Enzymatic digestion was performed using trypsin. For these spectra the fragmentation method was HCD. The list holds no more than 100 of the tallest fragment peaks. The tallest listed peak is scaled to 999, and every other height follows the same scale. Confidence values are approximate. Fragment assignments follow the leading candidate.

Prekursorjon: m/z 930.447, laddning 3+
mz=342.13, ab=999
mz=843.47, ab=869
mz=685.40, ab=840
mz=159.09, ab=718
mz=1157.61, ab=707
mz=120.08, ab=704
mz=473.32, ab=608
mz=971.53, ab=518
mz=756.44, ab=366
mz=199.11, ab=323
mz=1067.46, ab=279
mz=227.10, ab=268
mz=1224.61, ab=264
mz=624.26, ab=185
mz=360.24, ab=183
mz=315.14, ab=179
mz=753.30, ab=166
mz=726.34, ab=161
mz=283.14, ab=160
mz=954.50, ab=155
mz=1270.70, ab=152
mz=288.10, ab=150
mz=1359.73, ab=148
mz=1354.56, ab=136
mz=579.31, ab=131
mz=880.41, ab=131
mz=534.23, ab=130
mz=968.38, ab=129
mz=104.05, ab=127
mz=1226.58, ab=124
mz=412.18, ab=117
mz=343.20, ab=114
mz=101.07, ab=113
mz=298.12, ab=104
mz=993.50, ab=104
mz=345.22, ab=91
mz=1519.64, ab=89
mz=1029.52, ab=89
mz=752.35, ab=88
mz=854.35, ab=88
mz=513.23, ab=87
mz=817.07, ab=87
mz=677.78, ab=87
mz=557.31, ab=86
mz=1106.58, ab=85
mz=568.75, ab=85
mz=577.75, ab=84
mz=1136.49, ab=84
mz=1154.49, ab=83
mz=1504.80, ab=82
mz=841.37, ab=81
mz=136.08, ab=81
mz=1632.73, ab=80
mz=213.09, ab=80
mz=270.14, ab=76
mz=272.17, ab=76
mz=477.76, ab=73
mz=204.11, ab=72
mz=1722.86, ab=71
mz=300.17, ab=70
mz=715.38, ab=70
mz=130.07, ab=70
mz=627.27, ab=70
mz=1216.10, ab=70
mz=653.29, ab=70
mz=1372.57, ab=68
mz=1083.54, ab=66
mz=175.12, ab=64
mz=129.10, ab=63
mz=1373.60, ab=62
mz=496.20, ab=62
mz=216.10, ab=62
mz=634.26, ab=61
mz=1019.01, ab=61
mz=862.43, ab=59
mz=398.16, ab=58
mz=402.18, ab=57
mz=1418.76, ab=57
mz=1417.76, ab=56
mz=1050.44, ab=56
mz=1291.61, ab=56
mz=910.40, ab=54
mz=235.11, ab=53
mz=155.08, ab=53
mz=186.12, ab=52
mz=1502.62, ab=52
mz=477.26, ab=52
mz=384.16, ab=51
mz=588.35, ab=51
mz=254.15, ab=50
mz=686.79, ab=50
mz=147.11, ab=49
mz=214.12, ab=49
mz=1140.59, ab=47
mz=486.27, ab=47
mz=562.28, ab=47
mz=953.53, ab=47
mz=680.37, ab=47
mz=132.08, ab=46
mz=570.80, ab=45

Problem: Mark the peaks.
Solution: y1 = 147.11; y3 = 360.24; y4 = 473.32; y5 = 588.35; y6 = 685.40; y6++ = 343.20; y7 = 756.44; y8 = 843.47; y9 = 971.53; y9++ = 486.27; y10 = 1157.61; y10++ = 579.31; y11 = 1270.70; y12 = 1417.76; y13 = 1504.80; y15 = 1722.86; y18++ = 1019.01; y19++ = 1083.54; y22++ = 1224.61; b2 = 227.10; b3 = 342.13; b5 = 496.20; b6 = 624.26; b7 = 753.30; b8 = 854.35; b10 = 1067.46; b11 = 1154.49; b13 = 1372.57; b14 = 1519.64; b15 = 1632.73; y1-H2O = 129.10; y9-NH3 = 954.50; y9-H2O++ = 477.26; y9-NH3++ = 477.76; y10-NH3++ = 570.80; y22-NH3++ = 1216.10; b10-NH3 = 1050.44; b11-H2O = 1136.49; b13-H2O = 1354.56; b14-NH3 = 1502.62; a2 = 199.11; internal-PG = 155.08; internal-NV-CO = 186.12; internal-DP = 213.09; internal-NV = 214.12; internal-TN = 216.10; internal-SF = 235.11; internal-IW-CO = 272.17; internal-PGQ = 283.14; internal-IW = 300.17; internal-WQ = 315.14; internal-WQS = 402.18; internal-PGQE = 412.18; internal-PGQET = 513.23; Q immonium = 101.07; M immonium = 104.05; F immonium = 120.08; W immonium = 159.09; y12 isotope = 1418.76

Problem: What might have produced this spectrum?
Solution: PEDPGQETNVSMSFIWQSAPDIGRK (confident, 99%)

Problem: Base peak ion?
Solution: Assignment for m/z 342.13: b3, i.e. the first 3 residues (PED), charge 1+.

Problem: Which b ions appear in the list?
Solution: b2, b3, b5, b6, b7, b8, b10, b11, b13, b14 and b15.